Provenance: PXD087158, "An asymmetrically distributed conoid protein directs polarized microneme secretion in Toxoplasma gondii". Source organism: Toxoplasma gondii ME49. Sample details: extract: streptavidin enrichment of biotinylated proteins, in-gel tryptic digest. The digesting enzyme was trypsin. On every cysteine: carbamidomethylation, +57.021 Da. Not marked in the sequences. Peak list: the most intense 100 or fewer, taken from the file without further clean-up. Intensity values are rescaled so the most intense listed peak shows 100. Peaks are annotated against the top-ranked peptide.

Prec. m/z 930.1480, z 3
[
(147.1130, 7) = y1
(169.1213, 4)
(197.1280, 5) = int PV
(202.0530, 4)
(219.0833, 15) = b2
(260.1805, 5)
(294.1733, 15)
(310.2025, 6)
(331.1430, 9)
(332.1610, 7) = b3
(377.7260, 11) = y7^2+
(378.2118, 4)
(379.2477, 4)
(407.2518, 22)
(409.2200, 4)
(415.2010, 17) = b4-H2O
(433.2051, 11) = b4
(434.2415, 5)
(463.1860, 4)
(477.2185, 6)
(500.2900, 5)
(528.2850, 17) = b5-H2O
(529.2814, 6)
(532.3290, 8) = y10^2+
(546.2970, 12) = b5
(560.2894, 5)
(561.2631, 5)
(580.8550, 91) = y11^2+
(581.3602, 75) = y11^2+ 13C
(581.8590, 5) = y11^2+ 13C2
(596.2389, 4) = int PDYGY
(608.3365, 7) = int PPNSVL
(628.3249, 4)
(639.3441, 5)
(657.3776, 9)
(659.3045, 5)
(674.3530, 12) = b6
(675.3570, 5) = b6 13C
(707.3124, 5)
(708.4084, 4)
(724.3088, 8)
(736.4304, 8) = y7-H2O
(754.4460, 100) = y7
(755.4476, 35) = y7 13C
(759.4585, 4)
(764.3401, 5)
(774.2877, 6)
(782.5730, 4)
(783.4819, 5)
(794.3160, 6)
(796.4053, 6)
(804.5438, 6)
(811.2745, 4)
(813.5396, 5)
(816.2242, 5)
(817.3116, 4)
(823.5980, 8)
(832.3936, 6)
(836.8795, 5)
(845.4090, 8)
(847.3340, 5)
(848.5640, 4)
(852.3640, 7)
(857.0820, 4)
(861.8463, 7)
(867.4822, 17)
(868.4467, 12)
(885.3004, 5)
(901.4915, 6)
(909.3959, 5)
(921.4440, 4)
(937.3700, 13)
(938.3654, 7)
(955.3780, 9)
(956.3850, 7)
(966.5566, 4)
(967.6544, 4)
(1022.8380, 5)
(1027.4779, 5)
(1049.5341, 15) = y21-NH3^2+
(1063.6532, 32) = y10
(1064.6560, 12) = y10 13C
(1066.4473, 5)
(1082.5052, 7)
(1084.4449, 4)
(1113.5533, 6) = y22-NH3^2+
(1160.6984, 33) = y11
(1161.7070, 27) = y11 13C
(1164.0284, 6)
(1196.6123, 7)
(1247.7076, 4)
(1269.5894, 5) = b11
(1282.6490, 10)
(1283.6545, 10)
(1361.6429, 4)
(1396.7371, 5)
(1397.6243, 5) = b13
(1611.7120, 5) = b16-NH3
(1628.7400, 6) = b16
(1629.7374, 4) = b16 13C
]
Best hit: AM[Oxidation]LTIQPDYGYGASGSPPVIPPNSVLK, 90%
Mods: oxidation on M2 | Molecular formula: C126H198N30O39S | Theoretical neutral mass: 2787.4153 Da | Precursor error: +2.5 ppm | Share of listed intensity explained: 58% | Backbone bonds with an ion: 11 of 26 | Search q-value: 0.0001 | Protein match: peptidylprolyl isomerase (TGME49_283850, S8F548) | Position in protein: 115-141 | Observed mass: 2787.422 Da | Order not fixed by the main ion series: A1-M2, P7-Y11, G12-A13, S14-S16, P18-I20, P21-L26